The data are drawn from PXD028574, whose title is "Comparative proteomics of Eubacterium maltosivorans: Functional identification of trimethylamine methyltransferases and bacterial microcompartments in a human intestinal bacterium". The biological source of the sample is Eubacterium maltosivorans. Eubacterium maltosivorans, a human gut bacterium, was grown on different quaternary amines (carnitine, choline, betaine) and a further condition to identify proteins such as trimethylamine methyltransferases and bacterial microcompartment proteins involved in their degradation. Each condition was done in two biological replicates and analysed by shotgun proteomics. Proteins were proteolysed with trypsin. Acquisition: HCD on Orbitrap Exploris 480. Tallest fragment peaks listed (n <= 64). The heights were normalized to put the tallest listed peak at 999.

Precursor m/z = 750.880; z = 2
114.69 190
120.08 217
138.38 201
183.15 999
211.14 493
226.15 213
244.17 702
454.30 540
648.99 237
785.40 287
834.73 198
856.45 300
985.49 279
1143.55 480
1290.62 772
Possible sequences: {"PIFGTEASDEPLPK": "99%"}
Modified residues: none
Chemical formula: C68H105N15O23
Intensity explained: 86%
Bond coverage: 7 of 13
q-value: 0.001
Species: Eubacterium maltosivorans
Precursor neutral mass: 1499.745 Da
Specificity: one end was not made by the enzyme
Assignments:
114.69 190 unknown
120.08 217 immonium F
138.38 201 unknown
183.15 999 a2
211.14 493 b2
226.15 213 y2-H2O
244.17 702 y2
454.30 540 y4
648.99 237 unknown
785.40 287 y7
834.73 198 unknown
856.45 300 y8
985.49 279 y9
1143.55 480 y11
1290.62 772 y12